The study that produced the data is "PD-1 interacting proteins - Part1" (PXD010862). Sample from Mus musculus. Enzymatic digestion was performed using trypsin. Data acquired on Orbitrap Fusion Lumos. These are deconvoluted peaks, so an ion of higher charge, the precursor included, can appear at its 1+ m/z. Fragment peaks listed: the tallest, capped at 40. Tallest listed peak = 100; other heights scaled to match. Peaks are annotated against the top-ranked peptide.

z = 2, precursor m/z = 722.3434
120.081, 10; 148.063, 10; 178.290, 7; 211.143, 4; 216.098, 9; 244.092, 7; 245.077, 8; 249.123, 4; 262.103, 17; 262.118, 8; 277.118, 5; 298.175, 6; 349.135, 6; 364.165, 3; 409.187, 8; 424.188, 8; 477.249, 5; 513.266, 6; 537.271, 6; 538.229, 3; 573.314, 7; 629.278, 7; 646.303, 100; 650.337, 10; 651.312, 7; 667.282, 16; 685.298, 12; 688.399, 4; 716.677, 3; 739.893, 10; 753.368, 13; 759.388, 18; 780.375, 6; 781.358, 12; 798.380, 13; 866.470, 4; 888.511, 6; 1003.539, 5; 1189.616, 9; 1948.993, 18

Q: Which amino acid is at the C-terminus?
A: It is aspartate (D).

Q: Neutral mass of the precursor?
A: Computed: 1442.672 Da. Method: (m/z − 1.00728) × 2.

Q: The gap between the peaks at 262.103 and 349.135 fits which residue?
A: Subtraction gives 87.032, which matches the residue mass of serine (S) (87.032).

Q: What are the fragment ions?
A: 262.103 y2 +QD | 349.135 y3 +S | 646.303 y6 +PLS | 759.388 y7 +L | 277.118 b2 +EF | 424.188 b3 +F | 538.229 b4 +N | 685.298 b5 +F | 798.380 b6 +L | 244.092 y2-18 | 245.077 y2-17 | 629.278 y6-17 | 667.282 b5-18 | 780.375 b6-18 | 781.358 b6-17 | 249.123 a2 | 211.143 int(LP) | 216.098 int(SQ) | 262.118 int(FN) | 298.175 int(PLS) | 409.187 int(FFN) | 513.266 int(PLSSQ) | 120.081 Imm-F

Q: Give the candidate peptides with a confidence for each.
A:
1. EFFNFLPLSSQD [99%]

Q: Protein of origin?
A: Propionyl-CoA carboxylase beta chain, mitochondrial (Pccb, Q99MN9), residues 275 to 286.

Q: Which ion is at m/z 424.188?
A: m/z 424.188 = b3; the first 3 residues (EFF), charge 1+.